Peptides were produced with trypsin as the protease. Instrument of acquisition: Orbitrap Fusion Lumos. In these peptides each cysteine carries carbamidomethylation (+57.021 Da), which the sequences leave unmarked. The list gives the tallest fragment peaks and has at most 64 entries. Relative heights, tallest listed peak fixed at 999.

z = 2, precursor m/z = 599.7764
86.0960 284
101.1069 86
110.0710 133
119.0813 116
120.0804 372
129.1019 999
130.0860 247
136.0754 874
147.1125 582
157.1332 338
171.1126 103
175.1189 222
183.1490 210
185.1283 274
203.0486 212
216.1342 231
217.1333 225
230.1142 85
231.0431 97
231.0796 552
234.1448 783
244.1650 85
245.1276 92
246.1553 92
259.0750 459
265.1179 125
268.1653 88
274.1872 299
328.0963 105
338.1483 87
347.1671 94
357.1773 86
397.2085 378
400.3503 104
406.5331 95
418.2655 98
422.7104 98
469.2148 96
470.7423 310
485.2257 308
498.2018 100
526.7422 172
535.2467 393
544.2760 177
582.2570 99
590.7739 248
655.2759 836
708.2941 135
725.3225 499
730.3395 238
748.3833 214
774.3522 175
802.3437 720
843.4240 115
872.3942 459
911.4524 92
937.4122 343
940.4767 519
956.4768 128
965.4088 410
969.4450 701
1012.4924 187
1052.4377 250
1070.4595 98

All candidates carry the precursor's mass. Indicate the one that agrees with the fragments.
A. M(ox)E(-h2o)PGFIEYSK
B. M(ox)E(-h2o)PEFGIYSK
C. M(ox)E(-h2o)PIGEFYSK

The peptide is M(ox)E(-h2o)PIGEFYSK (C). Series b and y, matched ions: 10 for A, 10 for B and 14 for C.

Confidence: 0.90
Explained peaks: {"86.0960": "imm. L/I", "101.1069": "imm. K", "120.0804": "imm. F", "129.1019": "y1-H2O", "130.0860": "y1-NH3", "136.0754": "imm. Y", "147.1125": "y1", "171.1126": "IG internal", "216.1342": "y2-H2O", "231.0796": "a2", "234.1448": "y2", "259.0750": "b2", "268.1653": "PIG internal", "397.2085": "y3", "469.2148": "b4", "470.7423": "y8^2+", "544.2760": "y4", "590.7739": "prec-H2O^2+", "655.2759": "b6", "730.3395": "y6", "774.3522": "a7", "802.3437": "b7", "843.4240": "y7", "937.4122": "a8", "940.4767": "y8", "965.4088": "b8", "1052.4377": "b9"}